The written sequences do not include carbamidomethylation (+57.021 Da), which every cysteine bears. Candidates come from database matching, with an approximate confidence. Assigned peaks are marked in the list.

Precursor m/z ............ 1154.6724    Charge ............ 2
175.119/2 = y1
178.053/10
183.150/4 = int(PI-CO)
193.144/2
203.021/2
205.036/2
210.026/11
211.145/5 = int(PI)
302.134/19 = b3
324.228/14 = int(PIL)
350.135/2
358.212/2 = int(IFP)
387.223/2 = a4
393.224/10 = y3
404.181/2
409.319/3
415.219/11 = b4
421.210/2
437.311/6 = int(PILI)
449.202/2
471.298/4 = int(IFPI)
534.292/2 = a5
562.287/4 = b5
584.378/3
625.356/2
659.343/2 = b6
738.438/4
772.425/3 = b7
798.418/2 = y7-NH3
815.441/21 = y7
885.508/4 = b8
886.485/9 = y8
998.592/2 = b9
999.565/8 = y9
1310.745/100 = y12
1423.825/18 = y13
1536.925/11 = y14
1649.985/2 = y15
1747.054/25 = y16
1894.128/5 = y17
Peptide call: SDVIFPILIPTLLAPPIDAFR [0.99]
Calculated monoisotopic mass: 2307.3242 Da; Precursor mass error: +2.6 ppm; Measured neutral mass: 2307.330 Da; Stretches of unproven order: S1-V3, P10-L12, P15-D18, A19-F20

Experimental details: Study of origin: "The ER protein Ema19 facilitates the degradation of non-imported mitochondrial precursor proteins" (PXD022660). Species in the dataset: Chlamydomonas reinhardtii and Saccharomyces cerevisiae. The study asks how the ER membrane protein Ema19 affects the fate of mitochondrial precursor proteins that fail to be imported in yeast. Yeast grown in full glucose medium, glass-bead lysis, GFP-Trap pull-down, on-bead trypsin digest, C18 stage tips; 30 cm C18 column, 90 min gradient, Q Exactive HF, data-dependent top15 HCD. Sample details: material: cell lysate; medium: full medium with 2% glucose; extract: GFP-Trap co-immunoprecipitation, on-bead tryptic digest. The sample was digested using trypsin. The instrument was Q Exactive HF. Fragment peaks have been charge-reduced to 1+ wherever their charge could be determined.